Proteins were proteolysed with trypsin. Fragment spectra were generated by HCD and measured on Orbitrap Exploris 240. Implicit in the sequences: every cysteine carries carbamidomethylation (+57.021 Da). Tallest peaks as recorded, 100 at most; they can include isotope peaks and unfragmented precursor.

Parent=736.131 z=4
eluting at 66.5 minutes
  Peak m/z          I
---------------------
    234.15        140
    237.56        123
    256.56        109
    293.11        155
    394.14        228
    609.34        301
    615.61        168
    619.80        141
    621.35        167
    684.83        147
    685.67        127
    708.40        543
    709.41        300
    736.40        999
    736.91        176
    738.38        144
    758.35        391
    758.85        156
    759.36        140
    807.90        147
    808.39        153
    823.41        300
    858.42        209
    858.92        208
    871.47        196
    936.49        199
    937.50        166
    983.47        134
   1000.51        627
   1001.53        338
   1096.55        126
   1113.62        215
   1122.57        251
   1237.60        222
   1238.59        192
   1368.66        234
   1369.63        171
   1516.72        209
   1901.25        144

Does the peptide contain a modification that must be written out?
No modifications to list.

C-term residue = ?
That is lysine (K).

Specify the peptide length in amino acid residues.
Residues: 25.

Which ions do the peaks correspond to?
234.15 = y2 +SK; 621.35 = y5 +HHL; 823.41 = y7 +SD; 936.49 = y8 +I; 1122.57 = y9 +W; 1237.60 = y10 +D; 1368.66 = y11 +M; 684.83 = y11^2; 758.35 = y12^2 +F; 807.90 = y13^2 +V; 858.42 = y14^2 +T; 609.34 = b6; 708.40 = b7 +V; 871.47 = b8 +Y; 1000.51 = b9 +E; 293.11 = int(YE); 394.14 = int(FMD); 709.41 = b7 M+1; 758.85 = y12^2 M+1; 759.36 = y12^2 M+2; 858.92 = y14^2 M+1; 937.50 = y8 M+1; 1238.59 = y10 M+1

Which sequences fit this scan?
{"VPLNGQVYELLTVFMDWISDHHLSK": 0.99}

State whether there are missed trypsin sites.
No missed sites.

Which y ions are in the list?
y2, y5, y7, y8, y9, y10, y11, y12, y13 and y14.